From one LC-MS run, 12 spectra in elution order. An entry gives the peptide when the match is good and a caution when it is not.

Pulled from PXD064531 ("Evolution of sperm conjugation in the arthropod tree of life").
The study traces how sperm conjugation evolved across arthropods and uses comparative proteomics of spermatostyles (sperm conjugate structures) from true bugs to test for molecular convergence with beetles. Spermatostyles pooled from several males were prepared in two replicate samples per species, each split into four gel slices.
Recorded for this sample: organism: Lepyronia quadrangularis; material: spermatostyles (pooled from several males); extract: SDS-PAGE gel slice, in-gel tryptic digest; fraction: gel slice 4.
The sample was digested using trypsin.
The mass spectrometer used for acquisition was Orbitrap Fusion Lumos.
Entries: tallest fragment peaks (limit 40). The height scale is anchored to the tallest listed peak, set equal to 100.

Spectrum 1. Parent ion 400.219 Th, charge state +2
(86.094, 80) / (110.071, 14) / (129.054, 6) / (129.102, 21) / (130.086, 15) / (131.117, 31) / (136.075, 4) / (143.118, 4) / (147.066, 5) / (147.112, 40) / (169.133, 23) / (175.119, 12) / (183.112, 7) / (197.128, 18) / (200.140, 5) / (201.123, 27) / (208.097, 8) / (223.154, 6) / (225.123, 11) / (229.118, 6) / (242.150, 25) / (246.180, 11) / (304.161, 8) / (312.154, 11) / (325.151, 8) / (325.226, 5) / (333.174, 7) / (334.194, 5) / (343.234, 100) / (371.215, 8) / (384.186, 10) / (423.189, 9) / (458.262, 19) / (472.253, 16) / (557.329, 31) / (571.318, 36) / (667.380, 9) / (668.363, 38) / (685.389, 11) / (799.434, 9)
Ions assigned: no ion series assigned
Sequence: no peptide assigned

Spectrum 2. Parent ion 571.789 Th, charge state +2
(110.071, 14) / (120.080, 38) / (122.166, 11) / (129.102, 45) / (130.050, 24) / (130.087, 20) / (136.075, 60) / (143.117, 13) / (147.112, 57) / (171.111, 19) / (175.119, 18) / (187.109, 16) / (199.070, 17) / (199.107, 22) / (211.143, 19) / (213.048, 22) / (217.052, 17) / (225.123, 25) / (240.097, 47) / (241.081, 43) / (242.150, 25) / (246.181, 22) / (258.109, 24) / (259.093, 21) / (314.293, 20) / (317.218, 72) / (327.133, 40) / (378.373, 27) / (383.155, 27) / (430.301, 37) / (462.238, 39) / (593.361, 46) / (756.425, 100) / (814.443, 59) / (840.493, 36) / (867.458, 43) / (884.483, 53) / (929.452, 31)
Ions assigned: 756.425 is y6, 317.218 is y3, 136.075 is immonium Y, 147.112 is y1, 884.483 is y7, 240.097 is internal-EQ-H2O, 593.361 is y5, 129.102 is y1-H2O, 867.458 is y7-NH3, 241.081 is b2-H2O, 327.133 is internal-YY, 430.301 is y4, 130.050 is b1, 258.109 is internal-EQ, 246.181 is y2, 259.093 is b2, 130.087 is y1-NH3, 171.111 is internal-AV, 143.117 is internal-AV-CO
Sequence: (ac)-SEQYYIAVK
Probability: 0.99

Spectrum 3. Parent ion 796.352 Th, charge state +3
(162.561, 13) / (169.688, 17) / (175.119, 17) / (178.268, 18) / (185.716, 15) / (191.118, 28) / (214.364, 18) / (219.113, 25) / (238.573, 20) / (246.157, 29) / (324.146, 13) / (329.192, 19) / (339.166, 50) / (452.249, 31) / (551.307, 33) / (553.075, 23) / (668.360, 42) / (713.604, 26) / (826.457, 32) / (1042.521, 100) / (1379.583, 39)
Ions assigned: no ion series assigned
Sequence: unassigned

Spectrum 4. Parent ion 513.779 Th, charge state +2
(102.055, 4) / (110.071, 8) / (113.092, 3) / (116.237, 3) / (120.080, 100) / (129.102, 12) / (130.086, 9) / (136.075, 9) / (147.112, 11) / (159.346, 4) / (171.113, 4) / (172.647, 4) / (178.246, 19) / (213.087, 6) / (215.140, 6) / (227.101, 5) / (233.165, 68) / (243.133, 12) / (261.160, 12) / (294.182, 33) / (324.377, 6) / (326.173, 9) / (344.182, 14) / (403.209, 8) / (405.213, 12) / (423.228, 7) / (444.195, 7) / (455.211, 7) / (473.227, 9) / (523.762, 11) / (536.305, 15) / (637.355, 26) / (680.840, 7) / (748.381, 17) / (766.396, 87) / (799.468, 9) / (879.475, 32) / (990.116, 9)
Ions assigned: no ion series assigned
Sequence: no peptide assigned

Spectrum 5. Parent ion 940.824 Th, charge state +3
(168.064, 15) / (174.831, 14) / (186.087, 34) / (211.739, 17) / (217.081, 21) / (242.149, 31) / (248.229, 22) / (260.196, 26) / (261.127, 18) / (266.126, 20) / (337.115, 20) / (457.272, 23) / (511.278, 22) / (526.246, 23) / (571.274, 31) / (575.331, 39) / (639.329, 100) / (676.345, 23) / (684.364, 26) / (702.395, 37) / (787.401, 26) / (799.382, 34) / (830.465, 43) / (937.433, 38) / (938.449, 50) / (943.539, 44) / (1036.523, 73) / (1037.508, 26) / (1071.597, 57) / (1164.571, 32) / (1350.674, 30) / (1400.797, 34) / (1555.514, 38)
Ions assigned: 639.329 is b5, 1036.523 is b10, 1071.597 is y9, 943.539 is y8, 830.465 is y7, 575.331 is b5-CH4SO, 702.395 is y6, 186.087 is internal-QG, 1164.571 is b11, 242.149 is internal-IQ, 260.196 is y2, 526.246 is internal-M(ox)IHQ, 511.278 is b4, 217.081 is internal-TD, 266.126 is internal-HQ, 261.127 is b2
Sequence: IM(ox)IHQPSGGVQGQATDIQIQAEEIIK
Probability: 0.90

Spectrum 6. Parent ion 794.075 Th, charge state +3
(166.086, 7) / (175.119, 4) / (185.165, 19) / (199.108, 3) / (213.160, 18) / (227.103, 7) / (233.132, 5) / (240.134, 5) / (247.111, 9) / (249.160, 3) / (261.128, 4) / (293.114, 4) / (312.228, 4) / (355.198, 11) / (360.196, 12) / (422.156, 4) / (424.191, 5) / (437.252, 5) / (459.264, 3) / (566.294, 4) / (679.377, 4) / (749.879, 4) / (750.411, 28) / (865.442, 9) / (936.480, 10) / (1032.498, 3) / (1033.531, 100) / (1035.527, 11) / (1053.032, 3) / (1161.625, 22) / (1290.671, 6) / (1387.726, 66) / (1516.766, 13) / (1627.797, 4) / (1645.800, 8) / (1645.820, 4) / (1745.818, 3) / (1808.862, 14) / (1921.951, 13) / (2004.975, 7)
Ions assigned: 185.165 is a2, 213.160 is b2, 1808.862 is y15, 1921.951 is y16, 1645.800 is y14, 1627.797 is y14-H2O, 312.228 is b3, 175.119 is y1, 459.264 is b4
Sequence: VLVM(ox)LYDEPEKPADALEYIR
Probability: 0.90

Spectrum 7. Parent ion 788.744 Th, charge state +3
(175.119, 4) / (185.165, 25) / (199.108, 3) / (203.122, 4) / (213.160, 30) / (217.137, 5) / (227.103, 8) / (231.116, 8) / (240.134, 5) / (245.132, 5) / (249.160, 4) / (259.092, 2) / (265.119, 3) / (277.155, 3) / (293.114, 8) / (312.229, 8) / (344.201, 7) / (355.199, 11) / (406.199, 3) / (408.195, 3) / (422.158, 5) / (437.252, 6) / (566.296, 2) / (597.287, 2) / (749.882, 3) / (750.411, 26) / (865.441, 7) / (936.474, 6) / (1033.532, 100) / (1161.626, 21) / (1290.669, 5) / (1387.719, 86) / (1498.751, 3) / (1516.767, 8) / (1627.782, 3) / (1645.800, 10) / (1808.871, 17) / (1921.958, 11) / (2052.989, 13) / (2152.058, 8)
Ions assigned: 213.160 is b2, 185.165 is a2, 1808.871 is y15, 2052.989 is y17, 355.199 is internal-PEK, 1921.958 is y16, 1645.800 is y14, 312.229 is b3, 2152.058 is y18, 344.201 is internal-LVM, 175.119 is y1, 1627.782 is y14-H2O, 408.195 is internal-MLY, 406.199 is internal-LEY, 597.287 is internal-PADALE
Sequence: VLVMLYDEPEKPADALEYIR
Probability: 0.90

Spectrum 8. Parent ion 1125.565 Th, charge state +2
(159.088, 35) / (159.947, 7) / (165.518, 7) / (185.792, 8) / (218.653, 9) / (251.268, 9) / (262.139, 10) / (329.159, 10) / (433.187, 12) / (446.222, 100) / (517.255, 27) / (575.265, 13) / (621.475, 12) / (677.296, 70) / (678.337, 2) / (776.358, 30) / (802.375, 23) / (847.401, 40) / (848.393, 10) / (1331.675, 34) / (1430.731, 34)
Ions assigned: 446.222 is y4, 677.296 is y6, 847.401 is y8, 1331.675 is y14, 1430.731 is y15, 776.358 is y7, 517.255 is y5, 802.375 is b8-H2O, 575.265 is b5-H2O, 329.159 is b3, 262.139 is y2
Sequence: AAWYTAGVVGGLSAVAVC(cam)APSDK
Probability: 0.90

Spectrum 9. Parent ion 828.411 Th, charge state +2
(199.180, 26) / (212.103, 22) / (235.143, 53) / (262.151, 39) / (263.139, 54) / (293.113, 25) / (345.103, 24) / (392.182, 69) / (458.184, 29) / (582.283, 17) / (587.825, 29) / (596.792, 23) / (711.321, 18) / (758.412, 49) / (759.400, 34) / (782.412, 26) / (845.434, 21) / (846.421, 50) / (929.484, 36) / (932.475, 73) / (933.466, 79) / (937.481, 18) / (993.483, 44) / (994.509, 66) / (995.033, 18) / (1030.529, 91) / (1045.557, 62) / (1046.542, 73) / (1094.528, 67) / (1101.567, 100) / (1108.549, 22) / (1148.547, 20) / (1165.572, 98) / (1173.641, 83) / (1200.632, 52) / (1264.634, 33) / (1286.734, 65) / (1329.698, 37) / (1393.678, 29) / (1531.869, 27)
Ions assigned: 1101.567 is y9-CH4SO, 1165.572 is y9, 1030.529 is y8-CH4SO, 392.182 is b3, 1094.528 is y8, 263.139 is b2, 235.143 is a2, 1200.632 is y10-CH4SO, 846.421 is y6, 993.483 is y7, 929.484 is y7-CH4SO, 1264.634 is y10, 1393.678 is y11, 1148.547 is y9-NH3
Sequence: VYEVATFYTM(ox)FIR
Probability: 0.99
Probable co-eluting peptide: IITHPNFNGNTLDNDIMLIKLSSPATLNSR, charge 4, m/z 828.19; its peaks: 262.151 is y2, 758.412 is y7, 932.475 is y9, 994.509 is b9, 1045.557 is y10, 1108.549 is b10, 1286.734 is y12

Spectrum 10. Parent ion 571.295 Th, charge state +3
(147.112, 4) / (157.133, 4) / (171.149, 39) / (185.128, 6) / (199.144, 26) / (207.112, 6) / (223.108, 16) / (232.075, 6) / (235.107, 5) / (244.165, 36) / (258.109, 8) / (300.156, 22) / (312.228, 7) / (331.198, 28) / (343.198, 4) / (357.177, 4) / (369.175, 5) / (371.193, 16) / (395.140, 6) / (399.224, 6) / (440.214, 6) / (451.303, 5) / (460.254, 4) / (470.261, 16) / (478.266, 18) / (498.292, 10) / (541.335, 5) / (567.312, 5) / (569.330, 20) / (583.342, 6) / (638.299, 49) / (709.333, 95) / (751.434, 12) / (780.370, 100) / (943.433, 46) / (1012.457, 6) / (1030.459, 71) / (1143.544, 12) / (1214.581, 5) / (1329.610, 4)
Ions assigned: no ion series assigned
Sequence: no reliable match

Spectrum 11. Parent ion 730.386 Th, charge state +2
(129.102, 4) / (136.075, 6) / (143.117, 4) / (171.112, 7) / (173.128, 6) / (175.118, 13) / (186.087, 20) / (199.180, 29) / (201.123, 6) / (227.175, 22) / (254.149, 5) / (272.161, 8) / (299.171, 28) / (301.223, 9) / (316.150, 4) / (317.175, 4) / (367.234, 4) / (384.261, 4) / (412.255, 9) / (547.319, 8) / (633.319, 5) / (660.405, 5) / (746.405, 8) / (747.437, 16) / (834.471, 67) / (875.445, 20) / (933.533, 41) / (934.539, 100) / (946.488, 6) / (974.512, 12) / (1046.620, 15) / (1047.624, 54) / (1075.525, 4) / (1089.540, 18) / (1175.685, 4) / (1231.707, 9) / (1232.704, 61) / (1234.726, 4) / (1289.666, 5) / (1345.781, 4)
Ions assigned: 875.445 is y7, 1089.540 is y9, 175.118 is y1, 974.512 is y8, 746.405 is y6, 171.112 is b2, 633.319 is y5, 1289.666 is y11, 143.117 is a2
Sequence: VASLDVELTVEER
Probability: 0.90
Probable co-eluting peptide: LIGQIVSSITASLR, charge 2, m/z 729.44; its peaks: 227.175 is b2, 412.255 is b4, 547.319 is y5, 660.405 is y6, 747.437 is y7, 834.471 is y8, 933.533 is y9, 1046.620 is y10

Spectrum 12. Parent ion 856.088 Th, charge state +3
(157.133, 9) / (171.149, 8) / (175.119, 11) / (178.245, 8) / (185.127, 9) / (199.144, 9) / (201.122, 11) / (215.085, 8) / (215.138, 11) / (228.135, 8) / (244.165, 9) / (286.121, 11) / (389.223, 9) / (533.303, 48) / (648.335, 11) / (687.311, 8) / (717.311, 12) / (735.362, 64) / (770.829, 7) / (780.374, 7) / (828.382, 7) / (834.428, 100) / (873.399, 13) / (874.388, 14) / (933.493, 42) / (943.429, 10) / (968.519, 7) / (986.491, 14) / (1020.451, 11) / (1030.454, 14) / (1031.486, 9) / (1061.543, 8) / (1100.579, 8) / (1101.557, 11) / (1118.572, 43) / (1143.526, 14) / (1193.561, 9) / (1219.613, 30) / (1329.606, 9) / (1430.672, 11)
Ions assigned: 834.428 is y8, 735.362 is y7, 533.303 is y5, 1118.572 is y11, 933.493 is y9, 1219.613 is y12, 874.388 is b8-NH3, 873.399 is b8-H2O, 175.119 is y1, 648.335 is y6, 201.122 is internal-SI, 1430.672 is b13-H2O, 215.138 is internal-LT, 1020.451 is b9, 1101.557 is y11-NH3, 286.121 is b3-H2O, 185.127 is internal-AI, 1329.606 is b12-H2O, 199.144 is internal-VV, 157.133 is internal-AI-CO, 1061.543 is y10, 171.149 is internal-VV-CO, 215.085 is b2-H2O, 1100.579 is y11-H2O, 228.135 is internal-IN
Sequence: MTAINSC(cam)IEVDLTGQVVSDSIGTR
Probability: 0.90